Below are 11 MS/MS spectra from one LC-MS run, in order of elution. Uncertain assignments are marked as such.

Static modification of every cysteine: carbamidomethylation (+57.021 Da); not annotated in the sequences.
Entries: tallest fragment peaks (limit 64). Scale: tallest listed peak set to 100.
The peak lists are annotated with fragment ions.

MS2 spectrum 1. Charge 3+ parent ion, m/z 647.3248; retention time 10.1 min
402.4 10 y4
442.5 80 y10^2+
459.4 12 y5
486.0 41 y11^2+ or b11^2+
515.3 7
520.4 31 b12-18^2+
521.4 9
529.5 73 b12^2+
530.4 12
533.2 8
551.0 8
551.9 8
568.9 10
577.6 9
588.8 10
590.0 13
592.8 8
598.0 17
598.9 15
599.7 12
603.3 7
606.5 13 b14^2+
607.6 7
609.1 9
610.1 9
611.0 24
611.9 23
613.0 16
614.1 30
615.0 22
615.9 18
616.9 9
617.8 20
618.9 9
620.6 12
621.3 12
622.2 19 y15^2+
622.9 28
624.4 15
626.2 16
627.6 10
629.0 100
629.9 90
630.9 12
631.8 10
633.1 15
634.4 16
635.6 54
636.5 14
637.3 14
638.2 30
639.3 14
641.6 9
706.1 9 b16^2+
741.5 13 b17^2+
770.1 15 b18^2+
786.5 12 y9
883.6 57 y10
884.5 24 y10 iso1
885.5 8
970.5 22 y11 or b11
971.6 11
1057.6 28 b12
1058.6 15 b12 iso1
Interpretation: AQGRGEVGSGASPGAQAGPSAK [very strong, 99%]
Formula: C78H130N28O30
Monoisotopic mass: 1938.9508 Da
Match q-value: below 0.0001

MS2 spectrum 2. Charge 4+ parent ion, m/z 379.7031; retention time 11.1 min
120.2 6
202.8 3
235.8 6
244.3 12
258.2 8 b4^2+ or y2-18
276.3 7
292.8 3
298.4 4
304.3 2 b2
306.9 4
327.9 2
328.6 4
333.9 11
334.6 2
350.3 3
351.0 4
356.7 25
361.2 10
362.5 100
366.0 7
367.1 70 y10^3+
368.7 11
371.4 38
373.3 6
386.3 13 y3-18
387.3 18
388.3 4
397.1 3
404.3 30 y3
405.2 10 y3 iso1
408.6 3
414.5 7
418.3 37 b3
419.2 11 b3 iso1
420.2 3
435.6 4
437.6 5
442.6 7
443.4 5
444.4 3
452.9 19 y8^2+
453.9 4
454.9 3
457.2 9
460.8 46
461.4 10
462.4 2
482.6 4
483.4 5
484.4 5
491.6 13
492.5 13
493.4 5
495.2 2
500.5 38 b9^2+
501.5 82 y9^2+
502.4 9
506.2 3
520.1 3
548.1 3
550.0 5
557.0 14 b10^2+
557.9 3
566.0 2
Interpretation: FRNPPGKDSLQEK [very strong, 99%]
Formula: C66H106N20O21
Monoisotopic mass: 1514.7841 Da
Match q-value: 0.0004

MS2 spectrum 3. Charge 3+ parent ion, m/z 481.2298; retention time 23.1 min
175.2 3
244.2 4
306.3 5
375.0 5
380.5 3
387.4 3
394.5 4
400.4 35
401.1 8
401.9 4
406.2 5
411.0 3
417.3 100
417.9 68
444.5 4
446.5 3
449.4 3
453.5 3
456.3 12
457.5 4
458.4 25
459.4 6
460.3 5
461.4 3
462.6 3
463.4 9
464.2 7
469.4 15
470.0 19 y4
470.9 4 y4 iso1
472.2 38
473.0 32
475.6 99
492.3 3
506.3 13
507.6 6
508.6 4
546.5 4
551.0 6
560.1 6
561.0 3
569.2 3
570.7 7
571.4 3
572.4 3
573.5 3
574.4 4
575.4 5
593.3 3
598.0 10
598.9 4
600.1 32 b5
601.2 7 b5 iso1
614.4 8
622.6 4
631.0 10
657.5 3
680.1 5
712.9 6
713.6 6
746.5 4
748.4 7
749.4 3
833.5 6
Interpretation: KPDQMEGWEPPK [strong, 95%]
Formula: C64H96N16O20S
Monoisotopic mass: 1440.6708 Da
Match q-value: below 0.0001

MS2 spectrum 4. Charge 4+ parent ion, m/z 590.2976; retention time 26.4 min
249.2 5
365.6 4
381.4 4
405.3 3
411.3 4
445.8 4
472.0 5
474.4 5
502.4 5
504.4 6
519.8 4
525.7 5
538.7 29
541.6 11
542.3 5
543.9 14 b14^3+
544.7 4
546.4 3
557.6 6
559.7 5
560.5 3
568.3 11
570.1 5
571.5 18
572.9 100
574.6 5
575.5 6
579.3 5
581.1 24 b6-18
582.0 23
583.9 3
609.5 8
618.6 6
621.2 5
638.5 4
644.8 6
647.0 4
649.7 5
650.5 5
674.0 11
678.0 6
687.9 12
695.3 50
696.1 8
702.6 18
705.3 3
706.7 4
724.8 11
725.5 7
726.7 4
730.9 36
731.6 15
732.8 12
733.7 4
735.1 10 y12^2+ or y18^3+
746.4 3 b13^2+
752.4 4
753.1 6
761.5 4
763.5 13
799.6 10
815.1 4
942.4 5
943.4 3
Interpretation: GVDPETCMIVFKNHWAQVVK [strong, 90%]
Formula: C106H164N28O29S2
Monoisotopic mass: 2357.1660 Da
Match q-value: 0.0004

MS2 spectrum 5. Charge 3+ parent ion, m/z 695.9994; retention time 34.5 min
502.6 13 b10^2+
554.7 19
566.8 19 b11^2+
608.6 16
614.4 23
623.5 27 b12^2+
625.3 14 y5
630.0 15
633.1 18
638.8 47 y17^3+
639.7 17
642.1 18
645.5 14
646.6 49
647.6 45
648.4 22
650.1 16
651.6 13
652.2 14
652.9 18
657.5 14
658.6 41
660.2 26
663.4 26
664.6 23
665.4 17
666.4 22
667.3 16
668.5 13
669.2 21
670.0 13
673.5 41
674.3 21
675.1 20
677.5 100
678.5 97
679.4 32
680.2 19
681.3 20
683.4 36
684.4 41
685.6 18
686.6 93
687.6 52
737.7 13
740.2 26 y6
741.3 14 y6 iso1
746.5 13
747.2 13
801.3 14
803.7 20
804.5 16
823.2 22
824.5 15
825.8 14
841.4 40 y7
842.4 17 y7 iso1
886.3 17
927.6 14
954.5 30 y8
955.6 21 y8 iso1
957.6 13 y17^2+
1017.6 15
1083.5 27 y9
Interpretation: GDSSSKKDVVELTDDTFDK [strong, 90%]
Formula: C87H140N22O37
Monoisotopic mass: 2084.9750 Da
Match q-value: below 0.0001

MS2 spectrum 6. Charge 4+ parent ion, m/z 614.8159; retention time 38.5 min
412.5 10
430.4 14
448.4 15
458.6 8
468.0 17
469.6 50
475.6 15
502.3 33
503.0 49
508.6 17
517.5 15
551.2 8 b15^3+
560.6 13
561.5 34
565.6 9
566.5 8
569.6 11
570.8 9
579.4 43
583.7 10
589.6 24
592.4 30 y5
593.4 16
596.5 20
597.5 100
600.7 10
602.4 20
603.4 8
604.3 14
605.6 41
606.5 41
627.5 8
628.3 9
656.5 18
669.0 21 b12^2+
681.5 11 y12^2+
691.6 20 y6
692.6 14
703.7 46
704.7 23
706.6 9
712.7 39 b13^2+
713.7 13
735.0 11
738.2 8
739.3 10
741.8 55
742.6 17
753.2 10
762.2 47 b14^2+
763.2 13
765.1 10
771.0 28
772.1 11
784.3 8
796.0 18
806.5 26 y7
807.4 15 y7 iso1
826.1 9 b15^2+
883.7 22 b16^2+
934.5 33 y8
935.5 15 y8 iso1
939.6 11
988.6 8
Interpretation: KGNKEPNPMVQLSVQDVTQESK [strong, 90%]
Formula: C103H174N30O37S
Monoisotopic mass: 2455.2377 Da
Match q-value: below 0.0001

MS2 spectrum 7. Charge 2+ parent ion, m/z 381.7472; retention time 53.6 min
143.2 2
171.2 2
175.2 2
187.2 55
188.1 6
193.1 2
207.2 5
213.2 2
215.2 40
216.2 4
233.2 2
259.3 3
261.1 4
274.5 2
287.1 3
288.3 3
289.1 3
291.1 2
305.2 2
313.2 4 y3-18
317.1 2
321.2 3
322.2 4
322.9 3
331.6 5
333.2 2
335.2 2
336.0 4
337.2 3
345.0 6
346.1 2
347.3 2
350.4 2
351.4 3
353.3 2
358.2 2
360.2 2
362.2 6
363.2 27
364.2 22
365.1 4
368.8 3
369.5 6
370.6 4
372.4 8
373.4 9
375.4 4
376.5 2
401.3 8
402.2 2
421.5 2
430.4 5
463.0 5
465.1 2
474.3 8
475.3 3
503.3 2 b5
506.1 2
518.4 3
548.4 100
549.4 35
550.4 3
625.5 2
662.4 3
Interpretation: GVKFALK [moderate, 80%]

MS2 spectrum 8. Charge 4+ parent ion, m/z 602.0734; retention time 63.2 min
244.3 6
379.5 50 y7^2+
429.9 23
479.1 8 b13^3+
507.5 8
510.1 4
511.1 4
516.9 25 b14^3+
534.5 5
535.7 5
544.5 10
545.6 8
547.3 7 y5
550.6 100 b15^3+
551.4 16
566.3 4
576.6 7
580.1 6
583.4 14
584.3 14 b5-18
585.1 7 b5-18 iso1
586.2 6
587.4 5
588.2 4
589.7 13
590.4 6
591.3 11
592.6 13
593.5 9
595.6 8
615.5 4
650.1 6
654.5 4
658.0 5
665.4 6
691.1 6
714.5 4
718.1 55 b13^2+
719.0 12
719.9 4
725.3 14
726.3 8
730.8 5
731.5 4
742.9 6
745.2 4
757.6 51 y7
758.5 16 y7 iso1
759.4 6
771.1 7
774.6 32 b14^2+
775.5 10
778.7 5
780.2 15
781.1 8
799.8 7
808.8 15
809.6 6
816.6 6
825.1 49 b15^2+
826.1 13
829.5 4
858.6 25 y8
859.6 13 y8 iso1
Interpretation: SKEAWDAGKFANEITPITISVK [strong, 90%]
Formula: C109H173N27O34
Monoisotopic mass: 2404.2638 Da
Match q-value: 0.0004

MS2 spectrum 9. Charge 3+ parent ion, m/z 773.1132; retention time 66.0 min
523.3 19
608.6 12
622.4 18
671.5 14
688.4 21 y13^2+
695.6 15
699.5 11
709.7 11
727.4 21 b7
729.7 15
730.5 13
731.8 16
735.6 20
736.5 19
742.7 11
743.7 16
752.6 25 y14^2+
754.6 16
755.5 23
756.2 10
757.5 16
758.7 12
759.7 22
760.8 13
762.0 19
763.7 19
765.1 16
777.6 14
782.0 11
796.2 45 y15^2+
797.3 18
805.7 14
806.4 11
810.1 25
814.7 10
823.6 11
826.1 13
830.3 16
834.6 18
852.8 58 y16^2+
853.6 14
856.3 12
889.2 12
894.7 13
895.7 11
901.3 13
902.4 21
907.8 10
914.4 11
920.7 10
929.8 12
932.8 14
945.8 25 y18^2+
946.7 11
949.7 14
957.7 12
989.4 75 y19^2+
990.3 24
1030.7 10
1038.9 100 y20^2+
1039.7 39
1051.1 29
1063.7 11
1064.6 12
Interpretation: LQVSSVLSQPLAQAAVKLEHAK [strong, 90%]
Formula: C103H177N29O31
Monoisotopic mass: 2316.3165 Da
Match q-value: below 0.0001

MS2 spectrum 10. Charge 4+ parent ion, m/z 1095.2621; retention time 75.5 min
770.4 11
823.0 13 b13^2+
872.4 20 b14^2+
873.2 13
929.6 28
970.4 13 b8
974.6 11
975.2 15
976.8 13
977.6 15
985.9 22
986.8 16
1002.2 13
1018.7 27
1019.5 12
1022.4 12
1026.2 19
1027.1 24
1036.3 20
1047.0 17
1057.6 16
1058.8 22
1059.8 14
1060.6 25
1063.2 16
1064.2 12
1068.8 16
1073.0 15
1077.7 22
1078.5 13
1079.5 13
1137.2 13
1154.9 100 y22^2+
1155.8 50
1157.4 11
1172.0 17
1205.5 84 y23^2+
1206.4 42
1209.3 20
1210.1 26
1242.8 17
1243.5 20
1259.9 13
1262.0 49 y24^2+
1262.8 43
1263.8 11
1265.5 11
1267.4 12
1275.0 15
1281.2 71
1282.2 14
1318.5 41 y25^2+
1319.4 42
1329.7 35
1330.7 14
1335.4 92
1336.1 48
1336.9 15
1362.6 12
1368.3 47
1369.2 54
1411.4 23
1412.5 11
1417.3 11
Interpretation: LYVYNTDTDNCREVIITPNSAWGGEGSLGCGIGYGYLHR [strong, 90%]
Formula: C191H285N53O62S2
Monoisotopic mass: 4377.0219 Da
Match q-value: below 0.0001

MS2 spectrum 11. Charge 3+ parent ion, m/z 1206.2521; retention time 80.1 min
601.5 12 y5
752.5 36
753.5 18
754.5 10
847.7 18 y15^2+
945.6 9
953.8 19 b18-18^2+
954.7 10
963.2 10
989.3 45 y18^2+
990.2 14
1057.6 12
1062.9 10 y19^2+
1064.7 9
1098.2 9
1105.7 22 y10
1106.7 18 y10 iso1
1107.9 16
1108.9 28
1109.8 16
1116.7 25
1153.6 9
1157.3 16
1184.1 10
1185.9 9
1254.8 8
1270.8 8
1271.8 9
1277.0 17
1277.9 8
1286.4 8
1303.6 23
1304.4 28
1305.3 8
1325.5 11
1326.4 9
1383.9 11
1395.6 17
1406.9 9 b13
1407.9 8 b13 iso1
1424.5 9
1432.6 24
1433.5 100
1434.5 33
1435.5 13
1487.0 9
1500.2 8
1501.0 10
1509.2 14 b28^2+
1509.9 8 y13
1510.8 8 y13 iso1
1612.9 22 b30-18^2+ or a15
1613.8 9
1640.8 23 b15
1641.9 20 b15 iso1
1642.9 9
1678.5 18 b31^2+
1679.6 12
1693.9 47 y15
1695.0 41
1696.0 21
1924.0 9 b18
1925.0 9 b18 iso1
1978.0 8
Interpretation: MPETSTHNAPLNLSFPSVPSYQIGCSSLPEISR [strong, 90%]
Formula: C157H246N42O52S2
Monoisotopic mass: 3615.7338 Da
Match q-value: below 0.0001

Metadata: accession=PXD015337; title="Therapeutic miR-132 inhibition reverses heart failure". Taxon: Rattus norvegicus. Sample conditions: material: neonatal rat cardiomyocytes, membrane protein fraction. Enzyme used for proteolysis: trypsin. Recorded on Orbitrap Fusion Lumos. Fragments were measured at unit resolution, so match them within 0.5 m/z.